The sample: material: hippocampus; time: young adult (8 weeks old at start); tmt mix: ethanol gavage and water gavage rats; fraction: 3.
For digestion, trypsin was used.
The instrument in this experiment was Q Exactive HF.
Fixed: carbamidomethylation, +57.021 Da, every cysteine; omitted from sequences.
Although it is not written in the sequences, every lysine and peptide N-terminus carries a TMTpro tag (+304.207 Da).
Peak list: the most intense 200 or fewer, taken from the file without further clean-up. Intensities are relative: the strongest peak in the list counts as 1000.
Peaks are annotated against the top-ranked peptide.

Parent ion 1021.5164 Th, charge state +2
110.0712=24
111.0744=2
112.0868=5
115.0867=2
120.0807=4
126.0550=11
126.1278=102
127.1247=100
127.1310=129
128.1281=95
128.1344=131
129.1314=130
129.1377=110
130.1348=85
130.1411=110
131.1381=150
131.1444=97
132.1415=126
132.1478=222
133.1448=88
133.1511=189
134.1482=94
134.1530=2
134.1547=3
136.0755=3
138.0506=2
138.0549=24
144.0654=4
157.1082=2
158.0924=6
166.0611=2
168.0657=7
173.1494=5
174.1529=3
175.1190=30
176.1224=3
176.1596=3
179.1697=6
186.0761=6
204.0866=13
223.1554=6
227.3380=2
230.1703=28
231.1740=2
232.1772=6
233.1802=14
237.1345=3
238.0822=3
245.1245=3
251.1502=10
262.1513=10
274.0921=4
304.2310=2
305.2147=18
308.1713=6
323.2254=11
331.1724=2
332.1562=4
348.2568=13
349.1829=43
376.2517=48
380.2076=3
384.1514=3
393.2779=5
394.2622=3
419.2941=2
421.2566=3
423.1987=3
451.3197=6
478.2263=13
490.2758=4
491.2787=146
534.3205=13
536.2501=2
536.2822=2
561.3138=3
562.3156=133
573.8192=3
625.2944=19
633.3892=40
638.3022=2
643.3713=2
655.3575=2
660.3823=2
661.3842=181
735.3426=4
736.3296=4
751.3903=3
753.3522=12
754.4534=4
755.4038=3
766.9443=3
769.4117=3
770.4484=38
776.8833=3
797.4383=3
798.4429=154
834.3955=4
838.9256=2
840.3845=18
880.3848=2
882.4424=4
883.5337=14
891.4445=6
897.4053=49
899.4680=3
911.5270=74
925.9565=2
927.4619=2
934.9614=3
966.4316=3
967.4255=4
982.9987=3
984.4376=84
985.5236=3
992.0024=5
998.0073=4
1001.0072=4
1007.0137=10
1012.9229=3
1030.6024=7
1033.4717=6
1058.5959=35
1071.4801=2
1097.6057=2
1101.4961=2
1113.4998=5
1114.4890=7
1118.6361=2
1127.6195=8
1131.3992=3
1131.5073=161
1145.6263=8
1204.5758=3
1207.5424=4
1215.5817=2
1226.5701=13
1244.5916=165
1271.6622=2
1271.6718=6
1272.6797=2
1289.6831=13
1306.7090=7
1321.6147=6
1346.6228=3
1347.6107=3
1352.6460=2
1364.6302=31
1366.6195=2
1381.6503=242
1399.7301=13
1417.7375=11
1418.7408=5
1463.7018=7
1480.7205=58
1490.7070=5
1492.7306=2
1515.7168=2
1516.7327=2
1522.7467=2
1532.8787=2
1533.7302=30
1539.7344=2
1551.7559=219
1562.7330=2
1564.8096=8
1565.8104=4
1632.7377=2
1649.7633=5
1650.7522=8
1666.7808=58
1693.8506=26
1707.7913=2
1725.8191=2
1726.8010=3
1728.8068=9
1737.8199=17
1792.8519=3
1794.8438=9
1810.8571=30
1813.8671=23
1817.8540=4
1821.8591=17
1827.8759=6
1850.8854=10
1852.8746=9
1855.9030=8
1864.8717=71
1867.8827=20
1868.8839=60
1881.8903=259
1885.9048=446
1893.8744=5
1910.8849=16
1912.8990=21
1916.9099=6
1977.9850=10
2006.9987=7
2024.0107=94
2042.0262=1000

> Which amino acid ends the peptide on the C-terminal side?
It is arginine (R).

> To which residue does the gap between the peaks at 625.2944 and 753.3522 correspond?
The gap is 128.0578, which matches glutamine (Q), residue mass 128.0586.

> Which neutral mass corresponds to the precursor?
2041.018 Da, where the mass equals 2 times (m/z − 1.00728).

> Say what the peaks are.
y1+ +R	175.12
y2+ +S	262.15
y3+ +S	349.18
y4+ +E	478.23
y5+ +F	625.29
y6+ +Q	753.35
y7+ +S	840.38
y8+ +G	897.41
y9+ +S	984.44
y10+ +F	1131.51
y11+ +L	1244.59
y12+ +H	1381.65
y13+ +V	1480.72
y14+ +A	1551.76
y15+ +D	1666.78
b1+ +A	376.25
b2+ +D	491.28
b3+ +A	562.32
b4+ +V	661.38
b5+ +H	798.44
b6+ +L	911.53
b7+ +F	1058.60
b8+ +S	1145.63
b10+ +GS	1289.68
b11+ +Q	1417.74
b12+ +F	1564.81
b13+ +E	1693.85
y1-H2O+	157.11
y1-NH3+	158.09
y2-NH3+	245.12
y3-H2O+	331.17
y3-NH3+	332.16
y6-H2O+	735.34
y6-NH3+	736.33
y8-NH3+	880.38
y9-H2O+	966.43
y10-H2O+	1113.50
y10-NH3+	1114.49
y11-H2O+	1226.57
y12-NH3+	1364.63
y13-NH3+	1463.70
y15-NH3+	1649.76
b4-H2O+	643.37
b8-H2O+	1127.62
b10-H2O+	1271.67
b11-H2O+	1399.73
b15-NH3+	1850.89
b15-NH3++	925.96
a1+	348.26
a3+	534.32
a4+	633.39
a5+	770.45
a6+	883.53
a7+	1030.60
prec+	2042.03
HL-CO internal	223.16
VH internal	237.13
HL internal	251.15
AVH internal	308.17
AVHL internal	421.26
DAVH internal	423.20
Imm-H	110.07
Imm-R-NH3	112.09
Imm-F	120.08
cleaved tag	305.21
reporter	126.13
reporter	127.12
reporter	127.13
reporter	128.13
reporter	128.13
reporter	129.13
reporter	129.14
reporter	130.13
reporter	130.14
reporter	131.14
reporter	131.14
reporter	132.14
reporter	132.15
reporter	133.14
reporter	133.15
reporter	134.15
reporter	134.15
reporter	134.15
Imm-H M+1	111.07
y1+ M+1	176.12
b10-H2O+ M+1	1272.68
b11+ M+1	1418.74
b12+ M+1	1565.81

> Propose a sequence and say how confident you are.
* ADAVHLFSGSQFESSR (secure)